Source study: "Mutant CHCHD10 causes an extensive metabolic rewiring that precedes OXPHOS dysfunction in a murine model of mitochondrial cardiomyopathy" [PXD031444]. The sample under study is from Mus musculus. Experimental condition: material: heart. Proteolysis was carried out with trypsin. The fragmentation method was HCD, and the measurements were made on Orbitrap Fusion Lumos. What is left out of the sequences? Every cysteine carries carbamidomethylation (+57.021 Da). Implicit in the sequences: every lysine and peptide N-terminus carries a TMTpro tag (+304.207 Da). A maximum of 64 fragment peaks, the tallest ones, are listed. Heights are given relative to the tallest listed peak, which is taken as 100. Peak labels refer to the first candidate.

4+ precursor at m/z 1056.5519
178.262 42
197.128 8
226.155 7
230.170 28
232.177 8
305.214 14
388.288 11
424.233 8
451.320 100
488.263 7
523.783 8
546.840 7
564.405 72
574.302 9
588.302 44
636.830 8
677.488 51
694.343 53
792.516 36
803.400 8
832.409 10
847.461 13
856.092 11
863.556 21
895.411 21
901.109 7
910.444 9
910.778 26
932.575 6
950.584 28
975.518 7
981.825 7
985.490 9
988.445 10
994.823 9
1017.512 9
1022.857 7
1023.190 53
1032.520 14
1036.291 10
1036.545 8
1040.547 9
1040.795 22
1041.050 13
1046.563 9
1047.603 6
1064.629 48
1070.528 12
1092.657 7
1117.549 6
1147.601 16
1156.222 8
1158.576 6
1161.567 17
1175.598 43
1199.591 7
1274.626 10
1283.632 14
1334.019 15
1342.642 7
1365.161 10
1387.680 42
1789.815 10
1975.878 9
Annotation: 451.320: y1 | 564.405: y2 | 677.488: y3 | 792.516: y4 | 863.556: y5 | 950.584: y6 | 1064.629: y7 | 847.461: b4 | 424.233: b4++ | 975.518: b5 | 488.263: b5++ | 1046.563: b6 | 523.783: b6++ | 1175.598: b7 | 588.302: b7++ | 636.830: b8++ | 1387.680: b9 | 694.343: b9++ | 1789.815: b13 | 895.411: b13++ | 1975.878: b15 | 988.445: b15++ | 803.400: b16+++ | 832.409: b17+++ | 1283.632: b18++ | 856.092: b18+++ | 1365.161: b19++ | 910.444: b19+++ | 932.575: y6-H2O | 1047.603: y7-NH3 | 1158.576: b7-NH3 | 1274.626: b18-H2O++ | 1147.601: a7 | 1040.547: prec-CH4SO++++ | 305.214: intact tag | 910.778: b19+++ isotope | 1040.795: prec-CH4SO++++ isotope | 1041.050: prec-CH4SO++++ 2nd isotope
What it could be:
#1 QREEQAEPDGTEDADKSAYLM(ox)GLNSADLLK (confidence 99%)
Mods: oxidation on M21
Chemical formula: C161[13C]21H295N41[15N]6O64S
Monoisotopic mass: 4222.1521 Da
Intensity explained: 72%
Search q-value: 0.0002